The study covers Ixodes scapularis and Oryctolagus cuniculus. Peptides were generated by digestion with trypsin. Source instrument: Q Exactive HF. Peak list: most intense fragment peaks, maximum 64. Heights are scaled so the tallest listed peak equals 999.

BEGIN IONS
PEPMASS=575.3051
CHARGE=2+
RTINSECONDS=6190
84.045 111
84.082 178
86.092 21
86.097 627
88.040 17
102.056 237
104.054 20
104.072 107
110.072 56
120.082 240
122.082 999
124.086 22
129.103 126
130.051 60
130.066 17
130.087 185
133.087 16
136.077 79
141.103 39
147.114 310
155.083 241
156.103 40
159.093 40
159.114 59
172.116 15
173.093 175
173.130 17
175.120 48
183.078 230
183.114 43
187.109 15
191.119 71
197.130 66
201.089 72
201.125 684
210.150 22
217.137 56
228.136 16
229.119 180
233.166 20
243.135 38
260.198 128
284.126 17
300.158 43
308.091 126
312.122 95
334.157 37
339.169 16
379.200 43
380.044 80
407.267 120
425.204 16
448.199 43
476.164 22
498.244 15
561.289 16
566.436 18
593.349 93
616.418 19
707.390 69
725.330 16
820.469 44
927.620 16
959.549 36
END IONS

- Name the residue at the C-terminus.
  Lysine, K.

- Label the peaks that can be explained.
  147.114: y1 +K, 260.198: y2 +I, 407.267: y3 +F, 593.349: y4 +W, 707.390: y5 +N, 820.469: y6 +L, 201.089: b2 +EA, 129.103: y1-H2O, 130.087: y1-NH3, 183.078: b2-H2O, 312.122: b3-H2O, 425.204: b4-H2O, 725.330: b6-H2O, 102.056: a1, 173.093: a2, 448.199: internal NWF, 561.289: internal LNWF, 84.045: imm(E-H2O), 84.082: imm(K-NH3), 86.097: imm(L/I), 120.082: imm(F), 159.093: imm(W)

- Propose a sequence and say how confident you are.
  EAELNWFIK (high, 99%)

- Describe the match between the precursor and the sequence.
  Error in ppm: +7.9 (calculated m/z 575.3006).

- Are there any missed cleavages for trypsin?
  None.